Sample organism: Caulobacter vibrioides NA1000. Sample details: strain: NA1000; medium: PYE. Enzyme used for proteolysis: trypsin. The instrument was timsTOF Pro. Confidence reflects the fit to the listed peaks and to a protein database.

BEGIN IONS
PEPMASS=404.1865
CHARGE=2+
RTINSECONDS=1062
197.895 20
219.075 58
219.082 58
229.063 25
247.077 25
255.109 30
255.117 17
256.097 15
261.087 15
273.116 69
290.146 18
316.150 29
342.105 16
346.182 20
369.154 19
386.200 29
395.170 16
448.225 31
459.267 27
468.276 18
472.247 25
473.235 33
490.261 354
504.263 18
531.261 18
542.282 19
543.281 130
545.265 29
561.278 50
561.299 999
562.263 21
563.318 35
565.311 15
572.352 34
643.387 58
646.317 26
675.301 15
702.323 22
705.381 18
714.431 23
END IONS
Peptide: DMASLDR, 80%; another sequence or form, 20%
Observed mass: 806.358 Da
Ions assigned:
ion	m/z
a2	219.082
b2-18	229.063
b2	247.077
y2-17	273.116
y2	290.146
int. SLD	316.150
y3-17	386.200
y4-18	472.247
y4-17	473.235
y4	490.261
y5-18	543.281
y5	561.299
y6-17	675.301